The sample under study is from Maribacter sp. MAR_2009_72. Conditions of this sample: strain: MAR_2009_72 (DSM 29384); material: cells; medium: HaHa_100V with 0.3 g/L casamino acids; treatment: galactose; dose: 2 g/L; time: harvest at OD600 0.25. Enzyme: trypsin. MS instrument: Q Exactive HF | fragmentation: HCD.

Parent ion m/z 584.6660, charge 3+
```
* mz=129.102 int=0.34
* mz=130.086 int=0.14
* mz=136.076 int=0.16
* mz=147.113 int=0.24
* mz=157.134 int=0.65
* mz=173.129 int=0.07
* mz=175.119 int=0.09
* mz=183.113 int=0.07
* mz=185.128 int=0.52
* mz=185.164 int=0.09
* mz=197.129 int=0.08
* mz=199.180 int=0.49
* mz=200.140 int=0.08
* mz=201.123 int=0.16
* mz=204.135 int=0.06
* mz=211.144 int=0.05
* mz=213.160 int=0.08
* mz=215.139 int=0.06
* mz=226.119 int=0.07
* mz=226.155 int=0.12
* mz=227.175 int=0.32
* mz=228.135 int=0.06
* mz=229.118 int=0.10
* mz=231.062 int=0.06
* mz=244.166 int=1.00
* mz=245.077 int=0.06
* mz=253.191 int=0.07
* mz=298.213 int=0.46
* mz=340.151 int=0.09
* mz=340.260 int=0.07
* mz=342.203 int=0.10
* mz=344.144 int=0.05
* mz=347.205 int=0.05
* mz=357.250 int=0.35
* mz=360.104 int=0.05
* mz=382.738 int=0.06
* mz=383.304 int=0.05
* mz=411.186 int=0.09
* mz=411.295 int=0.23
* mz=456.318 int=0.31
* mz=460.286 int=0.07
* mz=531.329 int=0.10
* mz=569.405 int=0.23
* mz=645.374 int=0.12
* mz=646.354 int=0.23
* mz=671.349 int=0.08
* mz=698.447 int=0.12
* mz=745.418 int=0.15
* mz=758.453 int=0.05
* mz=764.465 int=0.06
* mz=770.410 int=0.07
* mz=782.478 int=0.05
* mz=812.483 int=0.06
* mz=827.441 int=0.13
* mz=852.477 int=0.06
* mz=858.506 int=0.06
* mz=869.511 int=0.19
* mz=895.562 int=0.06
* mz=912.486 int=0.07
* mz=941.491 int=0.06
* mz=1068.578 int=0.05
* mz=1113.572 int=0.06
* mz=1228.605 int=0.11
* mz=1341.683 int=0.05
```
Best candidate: AIILLDDEGNEIVLPK (99%)
Precursor mass error: +2.6 ppm | Explained intensity: 74% | Bonds covered: 13 of 15 | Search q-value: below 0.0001 | Stretches of unproven order: A1-I2, D7-E8
Marked peaks:
```
* mz=129.102 int=0.34 <y1-H2O>
* mz=130.086 int=0.14 <y1-NH3>
* mz=136.076 int=0.16 <none>
* mz=147.113 int=0.24 <y1>
* mz=157.134 int=0.65 <a2>
* mz=173.129 int=0.07 <none>
* mz=175.119 int=0.09 <none>
* mz=183.113 int=0.07 <none>
* mz=185.128 int=0.52 <b2>
* mz=185.164 int=0.09 <internal-IV-CO>
* mz=197.129 int=0.08 <none>
* mz=199.180 int=0.49 <internal-II-CO>
* mz=200.140 int=0.08 <none>
* mz=201.123 int=0.16 <internal-LD-CO>
* mz=204.135 int=0.06 <none>
* mz=211.144 int=0.05 <internal-LP>
* mz=213.160 int=0.08 <internal-IV>
* mz=215.139 int=0.06 <none>
* mz=226.119 int=0.07 <none>
* mz=226.155 int=0.12 <y2-H2O>
* mz=227.175 int=0.32 <internal-II>
* mz=228.135 int=0.06 <none>
* mz=229.118 int=0.10 <internal-LD>
* mz=231.062 int=0.06 <internal-DD>
* mz=244.166 int=1.00 <y2>
* mz=245.077 int=0.06 <internal-DE>
* mz=253.191 int=0.07 <none>
* mz=298.213 int=0.46 <b3>
* mz=340.151 int=0.09 <none>
* mz=340.260 int=0.07 <internal-IIL>
* mz=342.203 int=0.10 <internal-LLD>
* mz=344.144 int=0.05 <internal-LDD>
* mz=347.205 int=0.05 <none>
* mz=357.250 int=0.35 <y3>
* mz=360.104 int=0.05 <internal-DDE>
* mz=382.738 int=0.06 <none>
* mz=383.304 int=0.05 <a4>
* mz=411.186 int=0.09 <none>
* mz=411.295 int=0.23 <b4>
* mz=456.318 int=0.31 <y4>
* mz=460.286 int=0.07 <none>
* mz=531.329 int=0.10 <none>
* mz=569.405 int=0.23 <y5>
* mz=645.374 int=0.12 <none>
* mz=646.354 int=0.23 <none>
* mz=671.349 int=0.08 <y12++>
* mz=698.447 int=0.12 <y6>
* mz=745.418 int=0.15 <none>
* mz=758.453 int=0.05 <none>
* mz=764.465 int=0.06 <none>
* mz=770.410 int=0.07 <none>
* mz=782.478 int=0.05 <none>
* mz=812.483 int=0.06 <y7>
* mz=827.441 int=0.13 <none>
* mz=852.477 int=0.06 <y8-NH3>
* mz=858.506 int=0.06 <none>
* mz=869.511 int=0.19 <y8>
* mz=895.562 int=0.06 <none>
* mz=912.486 int=0.07 <none>
* mz=941.491 int=0.06 <none>
* mz=1068.578 int=0.05 <none>
* mz=1113.572 int=0.06 <y10>
* mz=1228.605 int=0.11 <y11>
* mz=1341.683 int=0.05 <y12>
```